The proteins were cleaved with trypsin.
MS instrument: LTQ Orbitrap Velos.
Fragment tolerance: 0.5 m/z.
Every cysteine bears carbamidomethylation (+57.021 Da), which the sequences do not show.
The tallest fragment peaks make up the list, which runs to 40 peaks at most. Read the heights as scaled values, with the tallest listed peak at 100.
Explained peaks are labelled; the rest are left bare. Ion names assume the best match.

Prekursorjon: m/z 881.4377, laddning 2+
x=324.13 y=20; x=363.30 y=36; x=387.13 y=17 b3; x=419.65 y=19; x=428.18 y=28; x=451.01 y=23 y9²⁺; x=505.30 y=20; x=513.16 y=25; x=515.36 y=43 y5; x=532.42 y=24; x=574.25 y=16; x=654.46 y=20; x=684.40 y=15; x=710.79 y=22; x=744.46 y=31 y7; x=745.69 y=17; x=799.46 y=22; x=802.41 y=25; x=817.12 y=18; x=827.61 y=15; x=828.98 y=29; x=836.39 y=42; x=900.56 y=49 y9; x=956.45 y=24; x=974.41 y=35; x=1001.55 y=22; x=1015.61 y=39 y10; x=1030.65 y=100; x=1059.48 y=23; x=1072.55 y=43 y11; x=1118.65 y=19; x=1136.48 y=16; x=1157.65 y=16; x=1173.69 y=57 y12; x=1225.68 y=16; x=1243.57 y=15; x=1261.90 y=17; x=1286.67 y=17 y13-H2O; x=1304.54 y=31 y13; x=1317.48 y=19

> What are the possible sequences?
- LICAMTGDGVNDSPALK | 99%

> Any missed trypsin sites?
Zero.

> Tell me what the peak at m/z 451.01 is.
m/z 451.01 is assigned as y9²⁺, that is, the last 9 residues (GVNDSPALK), charge 2+.